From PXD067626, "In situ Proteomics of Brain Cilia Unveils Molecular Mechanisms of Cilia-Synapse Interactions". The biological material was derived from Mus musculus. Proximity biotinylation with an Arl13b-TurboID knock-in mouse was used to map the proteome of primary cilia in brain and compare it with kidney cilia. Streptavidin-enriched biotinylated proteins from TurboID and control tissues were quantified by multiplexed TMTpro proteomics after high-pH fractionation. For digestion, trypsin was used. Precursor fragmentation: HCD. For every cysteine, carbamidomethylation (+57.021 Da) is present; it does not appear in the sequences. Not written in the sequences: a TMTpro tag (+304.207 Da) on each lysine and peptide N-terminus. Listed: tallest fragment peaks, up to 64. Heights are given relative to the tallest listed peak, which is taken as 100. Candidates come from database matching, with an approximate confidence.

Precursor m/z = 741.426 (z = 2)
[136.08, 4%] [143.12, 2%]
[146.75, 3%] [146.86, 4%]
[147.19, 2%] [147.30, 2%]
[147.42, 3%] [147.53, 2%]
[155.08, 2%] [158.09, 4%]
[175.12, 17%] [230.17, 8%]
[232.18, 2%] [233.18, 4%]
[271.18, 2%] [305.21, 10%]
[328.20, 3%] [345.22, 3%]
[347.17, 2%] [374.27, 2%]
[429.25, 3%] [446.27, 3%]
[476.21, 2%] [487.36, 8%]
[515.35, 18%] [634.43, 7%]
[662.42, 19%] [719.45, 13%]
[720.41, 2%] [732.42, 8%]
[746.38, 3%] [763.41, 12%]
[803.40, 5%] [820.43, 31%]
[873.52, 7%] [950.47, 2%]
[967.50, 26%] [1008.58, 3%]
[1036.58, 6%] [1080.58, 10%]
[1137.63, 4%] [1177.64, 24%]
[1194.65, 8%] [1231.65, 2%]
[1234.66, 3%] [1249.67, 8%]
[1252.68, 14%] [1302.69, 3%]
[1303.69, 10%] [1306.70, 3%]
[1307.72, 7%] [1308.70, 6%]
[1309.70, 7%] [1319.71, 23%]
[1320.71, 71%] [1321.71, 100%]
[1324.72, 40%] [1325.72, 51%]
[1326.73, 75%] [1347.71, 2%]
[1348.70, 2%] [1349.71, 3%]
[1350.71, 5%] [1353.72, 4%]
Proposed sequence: PLFGPGYTGIR [99%]
Mods: only the fixed ones | Chemical formula: C64[13C]7H109N15[15N]2O17 | Explained intensity: 34% | Source protein: Ubiquitin carboxyl-terminal hydrolase 5 (Usp5, P56399) | Species: Mus musculus | Neutral mass: 1480.837 Da | Stretches of unproven order: P5-G6
Fragment ions: 136.08 immonium Y | 158.09 y1-NH3 | 175.12 y1 | 271.18 y2-NH3 | 305.21 cleaved tag | 328.20 y3-NH3 | 345.22 y3 | 374.27 a1 | 429.25 y4-NH3 | 446.27 y4 | 476.21 int. PGYTG | 487.36 a2 | 515.35 b2 | 634.43 a3 | 662.42 b3 | 719.45 b4 | 732.42 parent-H2O(2+) | 746.38 y7-NH3 | 763.41 y7 | 803.40 y8-NH3 | 820.43 y8 | 873.52 b6 | 950.47 y9-NH3 | 967.50 y9 | 1008.58 a7 | 1036.58 b7 | 1080.58 y10 | 1137.63 b8 | 1194.65 b9 | 1307.72 b10